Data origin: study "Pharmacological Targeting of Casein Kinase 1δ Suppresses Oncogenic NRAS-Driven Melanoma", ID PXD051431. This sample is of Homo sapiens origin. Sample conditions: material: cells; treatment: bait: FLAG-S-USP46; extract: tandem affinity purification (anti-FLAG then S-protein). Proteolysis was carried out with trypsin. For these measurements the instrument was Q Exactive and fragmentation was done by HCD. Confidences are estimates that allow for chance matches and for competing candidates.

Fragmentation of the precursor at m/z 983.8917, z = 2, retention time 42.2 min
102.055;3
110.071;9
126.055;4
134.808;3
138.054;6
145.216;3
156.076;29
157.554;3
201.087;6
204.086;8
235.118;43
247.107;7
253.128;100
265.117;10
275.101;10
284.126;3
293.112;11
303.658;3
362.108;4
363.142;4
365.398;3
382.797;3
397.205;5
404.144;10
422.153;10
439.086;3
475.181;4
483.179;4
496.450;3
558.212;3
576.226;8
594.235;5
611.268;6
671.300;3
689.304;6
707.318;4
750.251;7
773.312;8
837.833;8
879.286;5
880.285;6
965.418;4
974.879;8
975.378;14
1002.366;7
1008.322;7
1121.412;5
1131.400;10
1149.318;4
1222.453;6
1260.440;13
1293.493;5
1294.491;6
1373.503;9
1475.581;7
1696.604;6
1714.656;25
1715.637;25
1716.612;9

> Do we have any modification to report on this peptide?
Modified: yes (carbamidomethylation on C9 and carbamidomethylation on C10).

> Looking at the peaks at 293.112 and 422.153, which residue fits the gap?
Peak-to-peak difference 129.041; matches glutamate (E), residue mass 129.043.

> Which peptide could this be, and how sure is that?
EYEATLEEC[Carbamidomethyl]C[Carbamidomethyl]AKDDPH (confidence 99%)

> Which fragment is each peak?
a1+ = 102.06, H immonium = 110.07, y1+ = 156.08, int. EA = 201.09, y2-H2O+ = 235.12, y2+ = 253.13, a2+ = 265.12, b2-H2O+ = 275.10, b2+ = 293.11, b3-H2O+ = 404.14, b3+ = 422.15, b4-H2O+ = 475.18, y4+ = 483.18, b5-H2O+ = 576.23, b5+ = 594.24, y5+ = 611.27, b6-H2O+ = 689.30, b6+ = 707.32, y13++ = 773.31, y14++ = 837.83, b8+ = 965.42, prec-H2O++ = 974.88, prec-NH3++ = 975.38, y8+ = 1002.37, y9+ = 1131.40, y10+ = 1260.44, b14-H2O+ = 1696.60, b14+ = 1714.66